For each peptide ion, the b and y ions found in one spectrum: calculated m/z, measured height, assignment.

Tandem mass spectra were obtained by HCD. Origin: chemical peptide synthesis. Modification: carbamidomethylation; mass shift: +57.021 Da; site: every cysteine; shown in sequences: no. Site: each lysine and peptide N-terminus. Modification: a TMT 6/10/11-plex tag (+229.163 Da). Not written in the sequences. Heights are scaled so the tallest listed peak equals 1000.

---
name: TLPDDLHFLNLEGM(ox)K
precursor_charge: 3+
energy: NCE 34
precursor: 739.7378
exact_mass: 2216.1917
mass_to_charge: [331.218, 376.276, 444.302, 511.279, 523.311, 580.333, 584.814, 641.356, 656.382, 667.360, 698.377, 709.375, 723.902, 754.919, 771.409, 781.416, 819.440, 822.459, 847.951, 884.493, 936.502, 1021.552, 1049.586, 1196.655]
y: [50, 100, 120, 1000, 20, 200, 470, 190, 70, 50, 280, 170, 40, 120, 420, 10, 70, 80, 20, 410, 110, 40, 60, 40]
ann: ["b1", "y1", "b2", "b7++", "y2", "y3", "b8++", "b9++", "b4", "y9++", "b10++", "y4", "y10++", "b11++", "b5", "y11++", "b12++", "y5", "b13++", "b6", "y6", "b7", "y7", "y8"]

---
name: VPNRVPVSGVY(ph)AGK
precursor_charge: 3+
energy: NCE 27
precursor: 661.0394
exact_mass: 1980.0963
mass_to_charge: [329.239, 348.721, 376.276, 398.256, 423.720, 433.297, 446.782, 452.231, 495.747, 496.316, 504.334, 539.832, 540.334, 568.343, 593.807, 617.877, 643.341, 739.392, 747.364, 774.910, 826.940, 846.432, 903.454, 990.486, 1186.607]
y: [690, 260, 70, 480, 30, 140, 30, 60, 40, 800, 100, 450, 260, 260, 80, 320, 30, 70, 180, 60, 1000, 90, 190, 280, 130]
ann: ["b1", "b4++", "y1", "b5++", "y5++", "y2", "b6++", "y6++", "y7++", "b7++", "y3", "b8++", "b3", "b9++", "y9++", "b10++", "y10++", "b11++", "y4", "b12++", "y13++", "y5", "y6", "y7", "y9"]

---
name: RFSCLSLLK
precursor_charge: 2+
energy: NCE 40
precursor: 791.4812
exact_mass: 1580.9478
mass_to_charge: [376.276, 386.271, 489.360, 490.763, 533.340, 547.305, 602.444, 603.847, 620.372, 780.402, 802.560, 893.486, 962.591, 980.518, 1049.623, 1093.603, 1196.691, 1206.687]
y: [1000, 280, 290, 50, 50, 30, 130, 20, 30, 40, 80, 50, 80, 100, 110, 120, 150, 150]
ann: ["y1", "b1", "y2", "b6++", "b2", "b7++", "y3", "b8++", "b3", "b4", "y5", "b5", "y6", "b6", "y7", "b7", "y8", "b8"]